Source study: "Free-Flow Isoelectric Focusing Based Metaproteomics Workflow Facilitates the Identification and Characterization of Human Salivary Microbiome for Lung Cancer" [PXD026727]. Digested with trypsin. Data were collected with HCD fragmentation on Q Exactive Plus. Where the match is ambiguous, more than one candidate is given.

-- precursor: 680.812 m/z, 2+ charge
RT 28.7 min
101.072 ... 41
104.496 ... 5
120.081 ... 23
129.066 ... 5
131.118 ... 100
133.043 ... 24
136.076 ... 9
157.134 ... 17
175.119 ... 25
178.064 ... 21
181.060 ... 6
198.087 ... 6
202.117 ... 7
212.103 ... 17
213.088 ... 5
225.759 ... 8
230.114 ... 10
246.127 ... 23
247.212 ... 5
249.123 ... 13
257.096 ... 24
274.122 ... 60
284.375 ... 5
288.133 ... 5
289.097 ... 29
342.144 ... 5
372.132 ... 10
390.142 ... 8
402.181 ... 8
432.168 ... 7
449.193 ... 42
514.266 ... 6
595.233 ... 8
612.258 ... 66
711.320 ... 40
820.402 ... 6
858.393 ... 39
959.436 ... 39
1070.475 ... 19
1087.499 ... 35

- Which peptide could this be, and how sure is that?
  1. LC(cam)QTFVYGGC(cam)R (prob. 99%)

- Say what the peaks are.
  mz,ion
101.07,Q immonium
120.08,F immonium
133.04,C(cam) immonium
136.08,Y immonium
175.12,y1
202.12,internal QT-28
212.10,internal QT-18
230.11,internal QT
246.13,a2
249.12,internal TF
274.12,b2
289.10,internal C(cam)Q
372.13,internal C(cam)QT-18
390.14,internal C(cam)QT
402.18,b3
432.17,y4-17
449.19,y4
595.23,y5-17
612.26,y5
711.32,y6
858.39,y7
959.44,y8
1070.48,y9-17
1087.50,y9

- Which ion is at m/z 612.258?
  Peak at m/z 612.258, assigned y5: the last 5 residues (YGGCR), charge 1+.

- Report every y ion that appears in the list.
  y1, y4, y5, y6, y7, y8 and y9.

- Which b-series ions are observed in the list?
  b2 and b3.

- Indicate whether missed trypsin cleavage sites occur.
  No site was missed.